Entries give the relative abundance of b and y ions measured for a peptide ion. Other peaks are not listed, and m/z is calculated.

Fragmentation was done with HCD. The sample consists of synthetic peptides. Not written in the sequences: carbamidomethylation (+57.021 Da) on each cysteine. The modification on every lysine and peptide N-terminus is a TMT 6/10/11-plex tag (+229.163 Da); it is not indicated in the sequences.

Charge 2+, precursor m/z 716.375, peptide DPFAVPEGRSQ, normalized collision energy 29
147.076 (2.0) (y1) | 234.108 (5.0) (y2) | 345.197 (100.0) (b1) |
442.250 (2.0) (b2) | 447.231 (23.0) (y4) | 544.280 (1.0) (y10^2) |
589.318 (5.0) (b3) | 599.825 (12.0) (b9^2) | 643.341 (5.0) (b10^2) |
660.355 (18.0) (b4) | 673.326 (23.0) (y6) | 759.424 (23.0) (b5) |
772.395 (5.0) (y7) | 843.432 (3.0) (y8) | 985.519 (5.0) (b7) |
990.500 (1.0) (y9) | 1087.553 (36.0) (y10)

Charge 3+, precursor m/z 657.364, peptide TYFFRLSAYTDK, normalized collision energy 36
331.218 (20.0) (b1) | 376.276 (100.0) (y1) | 378.210 (3.0) (y4^2) |
472.763 (33.0) (b5^2) | 491.303 (31.0) (y2) | 494.281 (20.0) (b2) |
529.305 (3.0) (b6^2) | 572.821 (5.0) (b7^2) | 591.838 (3.0) (y8^2) |
592.350 (54.0) (y3) | 608.340 (7.0) (b8^2) | 641.350 (46.0) (b3) |
665.372 (5.0) (y9^2) | 689.871 (6.0) (b9^2) | 738.906 (7.0) (y10^2) |
740.395 (3.0) (b10^2) | 755.414 (34.0) (y4) | 788.418 (15.0) (b4) |
797.909 (64.0) (b11^2) | 820.438 (17.0) (y11^2) | 826.451 (16.0) (y5) |
913.483 (19.0) (y6) | 1026.567 (15.0) (y7)

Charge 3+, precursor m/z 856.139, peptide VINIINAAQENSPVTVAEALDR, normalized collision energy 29
175.119 (24.0) (y1) | 290.146 (6.0) (y2) | 329.239 (8.0) (b1) |
403.230 (7.0) (y3) | 474.267 (14.0) (y4) | 535.796 (11.0) (y10^2) |
556.366 (23.0) (b3) | 579.312 (8.0) (y11^2) | 603.310 (9.0) (y5) |
669.450 (50.0) (b4) | 674.347 (33.0) (y6) | 773.415 (21.0) (y7) |
782.534 (36.0) (b5) | 874.463 (44.0) (y8) | 896.577 (31.0) (b6) |
967.614 (36.0) (b7) | 973.531 (15.0) (y9) | 1038.651 (44.0) (b8) |
1070.584 (100.0) (y10) | 1157.616 (33.0) (y11) | 1166.709 (12.0) (b9) |
1271.659 (36.0) (y12) | 1295.752 (16.0) (b10) | 1400.702 (25.0) (y13) |
1409.795 (15.0) (b11) | 1496.827 (13.0) (b12) | 1528.760 (10.0) (y14)